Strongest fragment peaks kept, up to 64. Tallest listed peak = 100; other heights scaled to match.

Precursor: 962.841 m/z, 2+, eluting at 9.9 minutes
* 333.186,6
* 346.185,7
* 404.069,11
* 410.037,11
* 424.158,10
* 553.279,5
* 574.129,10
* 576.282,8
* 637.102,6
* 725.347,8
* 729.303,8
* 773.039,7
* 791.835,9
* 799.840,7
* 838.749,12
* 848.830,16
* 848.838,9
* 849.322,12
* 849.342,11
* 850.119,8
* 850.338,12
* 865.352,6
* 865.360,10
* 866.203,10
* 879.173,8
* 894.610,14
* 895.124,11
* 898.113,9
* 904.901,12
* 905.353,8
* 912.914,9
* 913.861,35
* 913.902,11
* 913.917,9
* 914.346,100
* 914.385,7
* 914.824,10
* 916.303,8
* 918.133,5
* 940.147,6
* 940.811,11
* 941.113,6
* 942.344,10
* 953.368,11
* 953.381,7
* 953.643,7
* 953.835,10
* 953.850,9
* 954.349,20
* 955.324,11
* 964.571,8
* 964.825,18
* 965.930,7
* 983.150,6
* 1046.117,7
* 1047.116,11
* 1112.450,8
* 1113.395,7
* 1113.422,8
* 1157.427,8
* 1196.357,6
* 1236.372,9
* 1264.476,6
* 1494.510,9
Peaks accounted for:
y3: 333.186
y6: 576.282
y11: 1196.357
b7: 729.303
b15-H3PO4: 1494.510
prec-H3PO4^2+: 913.861
prec-H2O^2+: 953.835
Peptide call: GDRGEVDS[Phospho]NGS[Phospho]DGGEASR
Certainty: 55%

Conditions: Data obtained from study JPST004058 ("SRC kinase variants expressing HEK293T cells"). Organism of origin: Homo sapiens. Experimental condition: strain: HEK293T; material: cell lysate; extract: TiO2 phosphopeptide enrichment. Digestion was done with trypsin.